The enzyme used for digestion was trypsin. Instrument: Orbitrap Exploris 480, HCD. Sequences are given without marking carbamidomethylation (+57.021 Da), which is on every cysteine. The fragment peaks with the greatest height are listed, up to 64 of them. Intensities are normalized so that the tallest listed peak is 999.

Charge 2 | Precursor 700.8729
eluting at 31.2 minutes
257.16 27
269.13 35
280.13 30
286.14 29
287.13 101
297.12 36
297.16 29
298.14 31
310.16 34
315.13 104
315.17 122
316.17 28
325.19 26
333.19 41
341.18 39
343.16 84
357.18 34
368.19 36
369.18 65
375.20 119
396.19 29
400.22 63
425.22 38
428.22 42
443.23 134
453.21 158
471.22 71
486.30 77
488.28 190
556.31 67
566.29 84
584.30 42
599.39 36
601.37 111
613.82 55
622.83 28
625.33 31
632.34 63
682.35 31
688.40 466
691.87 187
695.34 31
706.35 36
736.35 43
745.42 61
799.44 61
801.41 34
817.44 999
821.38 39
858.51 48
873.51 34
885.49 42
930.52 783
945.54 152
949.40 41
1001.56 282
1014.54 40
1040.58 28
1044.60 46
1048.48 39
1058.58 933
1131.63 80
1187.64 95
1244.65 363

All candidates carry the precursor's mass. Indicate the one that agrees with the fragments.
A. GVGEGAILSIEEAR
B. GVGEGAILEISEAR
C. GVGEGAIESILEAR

C, i.e. GVGEGAIESILEAR. b and y ions matched in the spectrum: 11 for A, 11 for B and 14 for C.

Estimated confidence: confident, 99%
Annotation: 286.14 [int. VGE] | 343.16 [b_4] | 375.20 [y_3] | 400.22 [y_7-H2O++] | 443.23 [a_6] | 453.21 [b_6-H2O] | 471.22 [b_6] | 488.28 [y_4] | 556.31 [a_7] | 566.29 [b_7-H2O] | 584.30 [b_7] | 601.37 [y_5] | 613.82 [y_12-H2O++] | 622.83 [y_12++] | 688.40 [y_6] | 691.87 [prec-H2O++] | 695.34 [b_8-H2O] | 817.44 [y_7] | 930.52 [y_8] | 1001.56 [y_9] | 1040.58 [y_10-H2O] | 1058.58 [y_10] | 1187.64 [y_11] | 1244.65 [y_12]